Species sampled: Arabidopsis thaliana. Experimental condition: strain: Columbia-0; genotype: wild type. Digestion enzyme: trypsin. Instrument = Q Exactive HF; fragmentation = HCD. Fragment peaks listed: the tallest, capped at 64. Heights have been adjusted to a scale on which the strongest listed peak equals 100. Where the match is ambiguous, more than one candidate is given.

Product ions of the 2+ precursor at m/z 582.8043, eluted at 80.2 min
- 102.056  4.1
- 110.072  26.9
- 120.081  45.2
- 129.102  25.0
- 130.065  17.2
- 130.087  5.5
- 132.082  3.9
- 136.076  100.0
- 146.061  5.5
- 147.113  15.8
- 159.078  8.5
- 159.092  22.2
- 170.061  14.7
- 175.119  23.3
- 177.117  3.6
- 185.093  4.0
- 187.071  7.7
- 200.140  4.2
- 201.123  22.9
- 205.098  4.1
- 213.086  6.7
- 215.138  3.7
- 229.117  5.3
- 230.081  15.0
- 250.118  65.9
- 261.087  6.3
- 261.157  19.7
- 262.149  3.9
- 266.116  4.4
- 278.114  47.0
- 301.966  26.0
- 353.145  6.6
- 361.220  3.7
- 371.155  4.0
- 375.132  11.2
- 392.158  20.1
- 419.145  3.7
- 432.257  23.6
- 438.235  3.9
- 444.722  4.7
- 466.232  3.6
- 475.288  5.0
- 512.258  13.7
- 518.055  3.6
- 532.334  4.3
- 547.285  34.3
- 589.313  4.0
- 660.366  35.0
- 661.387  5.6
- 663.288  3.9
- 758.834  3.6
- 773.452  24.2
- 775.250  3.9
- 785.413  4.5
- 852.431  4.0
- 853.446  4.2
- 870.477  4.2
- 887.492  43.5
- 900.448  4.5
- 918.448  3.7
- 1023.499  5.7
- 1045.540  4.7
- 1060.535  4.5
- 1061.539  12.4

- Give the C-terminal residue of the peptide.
  That is arginine (R).

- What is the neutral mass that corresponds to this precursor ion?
  First m/z − 1.00728, then × 2: 1163.594 Da.

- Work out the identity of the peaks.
  136.076 → imm(Y)
159.078 → DA-CO internal
175.119 → y(1)
187.071 → DA internal
201.123 → LD-CO internal
229.117 → LD internal
250.118 → a(2)
261.087 → b(2)-NH3
262.149 → y(2)
278.114 → b(2)
361.220 → y(3)
375.132 → b(3)-NH3
392.158 → b(3)
432.257 → y(4)
547.285 → y(5)
660.366 → y(6)
773.452 → y(7)
870.477 → y(8)-NH3
887.492 → y(8)

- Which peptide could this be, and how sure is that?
  NYNLLDAVSR
Conf.: 0.99
Could also be: none in contention

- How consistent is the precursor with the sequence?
  Compared with the calculated m/z (582.8040), the error amounts to +0.5 ppm.